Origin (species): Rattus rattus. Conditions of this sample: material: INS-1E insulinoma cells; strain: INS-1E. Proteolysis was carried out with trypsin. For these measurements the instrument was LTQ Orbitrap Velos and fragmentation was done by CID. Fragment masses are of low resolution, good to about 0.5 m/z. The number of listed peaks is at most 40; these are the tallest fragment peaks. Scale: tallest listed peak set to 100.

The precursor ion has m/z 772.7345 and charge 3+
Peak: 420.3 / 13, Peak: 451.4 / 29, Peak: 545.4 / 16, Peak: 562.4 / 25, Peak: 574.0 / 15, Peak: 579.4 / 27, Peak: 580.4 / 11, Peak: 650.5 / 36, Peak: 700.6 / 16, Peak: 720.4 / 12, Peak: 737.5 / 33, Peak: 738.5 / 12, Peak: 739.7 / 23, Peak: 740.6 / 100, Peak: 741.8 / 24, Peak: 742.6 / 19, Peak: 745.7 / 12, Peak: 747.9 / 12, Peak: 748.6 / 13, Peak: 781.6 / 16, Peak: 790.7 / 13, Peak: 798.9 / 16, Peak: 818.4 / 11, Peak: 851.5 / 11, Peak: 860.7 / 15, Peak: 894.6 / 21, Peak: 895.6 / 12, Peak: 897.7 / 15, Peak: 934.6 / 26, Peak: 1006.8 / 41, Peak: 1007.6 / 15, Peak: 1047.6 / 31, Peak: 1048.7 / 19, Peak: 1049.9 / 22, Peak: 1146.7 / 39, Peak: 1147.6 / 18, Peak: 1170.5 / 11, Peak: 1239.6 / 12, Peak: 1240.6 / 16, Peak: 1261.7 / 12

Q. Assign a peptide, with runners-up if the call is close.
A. [iTRAQ8plex]-LNSEGELVDC[Carbamidomethyl]GTSAQK[iTRAQ8plex]
Posterior probability: 99%
Close rivals: none in contention

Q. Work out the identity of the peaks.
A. b8 at 1146.7, y3 at 650.5, y4 at 737.5, b7 at 1047.6, y1 at 451.4, y2 at 579.4, b6 at 934.6, y2-NH3 at 562.4, b7 13C at 1048.7, b8 13C at 1147.6, b12-H2O 2+ at 781.6, b8 2+ at 574.0, b4 at 748.6, b12 2+ at 790.7, y4 13C at 738.5, y4-NH3 or a4 at 720.4, y6 at 895.6, b9 at 1261.7, y8 at 1170.5, y2 13C at 580.4